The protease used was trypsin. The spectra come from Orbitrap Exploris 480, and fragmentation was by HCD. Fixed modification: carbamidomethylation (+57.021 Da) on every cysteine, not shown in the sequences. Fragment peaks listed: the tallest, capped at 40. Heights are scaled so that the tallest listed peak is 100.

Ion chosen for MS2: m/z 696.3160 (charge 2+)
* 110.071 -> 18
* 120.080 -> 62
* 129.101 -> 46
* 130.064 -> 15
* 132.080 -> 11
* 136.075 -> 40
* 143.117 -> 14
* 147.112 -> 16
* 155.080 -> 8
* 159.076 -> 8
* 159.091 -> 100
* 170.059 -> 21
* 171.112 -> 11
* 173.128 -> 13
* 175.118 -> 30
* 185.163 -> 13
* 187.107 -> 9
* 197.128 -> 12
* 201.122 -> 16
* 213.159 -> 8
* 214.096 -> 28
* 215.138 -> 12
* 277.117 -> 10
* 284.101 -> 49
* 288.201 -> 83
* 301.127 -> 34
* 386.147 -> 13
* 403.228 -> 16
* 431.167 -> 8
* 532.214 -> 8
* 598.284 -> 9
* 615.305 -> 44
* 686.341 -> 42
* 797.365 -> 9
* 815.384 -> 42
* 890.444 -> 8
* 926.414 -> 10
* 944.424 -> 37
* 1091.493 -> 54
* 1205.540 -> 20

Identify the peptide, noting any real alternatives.
1. WNFEEAPDDLR (prob. 99%)

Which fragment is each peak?
175.118 [y(1)], 288.201 [y(2)], 403.228 [y(3)], 615.305 [y(5)], 686.341 [y(6)], 815.384 [y(7)], 944.424 [y(8)], 1091.493 [y(9)], 1205.540 [y(10)], 301.127 [b(2)], 598.284 [y(5)-NH3], 797.365 [y(7)-H2O], 926.414 [y(8)-H2O], 284.101 [b(2)-NH3], 431.167 [b(3)-NH3], 277.117 [int. FE], 120.080 [imm F], 159.091 [imm W]

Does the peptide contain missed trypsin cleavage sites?
No missed cleavages.

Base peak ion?
m/z 159.091, ion imm W, the immonium ion of tryptophan.

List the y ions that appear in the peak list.
y1, y2, y3, y5, y6, y7, y8, y9 and y10.